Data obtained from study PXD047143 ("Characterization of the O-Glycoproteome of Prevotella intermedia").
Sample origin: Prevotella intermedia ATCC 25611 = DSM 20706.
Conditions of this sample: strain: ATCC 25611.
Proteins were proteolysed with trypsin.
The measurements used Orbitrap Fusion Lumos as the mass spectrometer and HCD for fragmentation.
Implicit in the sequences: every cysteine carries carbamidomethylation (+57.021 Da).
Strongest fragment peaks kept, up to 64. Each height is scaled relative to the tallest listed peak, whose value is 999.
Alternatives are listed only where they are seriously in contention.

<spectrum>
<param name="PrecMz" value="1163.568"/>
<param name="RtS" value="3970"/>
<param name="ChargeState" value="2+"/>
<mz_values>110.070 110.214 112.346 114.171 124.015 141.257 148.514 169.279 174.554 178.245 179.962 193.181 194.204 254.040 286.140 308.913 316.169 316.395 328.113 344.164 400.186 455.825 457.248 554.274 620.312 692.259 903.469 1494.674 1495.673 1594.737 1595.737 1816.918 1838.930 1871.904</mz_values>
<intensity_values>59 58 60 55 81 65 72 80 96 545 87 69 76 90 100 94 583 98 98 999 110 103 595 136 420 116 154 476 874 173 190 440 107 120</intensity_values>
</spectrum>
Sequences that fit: {"[Acetyl]-MGILYLVPTPVGNMEDMTFR": "90%"}
Elemental formula: C104H164N24O30S3
Explained intensity: 43%
Bond coverage: 5 of 19
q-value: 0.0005
Organism: Prevotella intermedia
Neutral mass: 2325.121 Da
Residues whose order the peaks leave open: M1-I3, L6-V7, P8-D16, M17-R20
Annotated peaks:
a3 316.169
b3 344.164
b4 457.248
y4 554.274
b5 620.312
y13 1494.674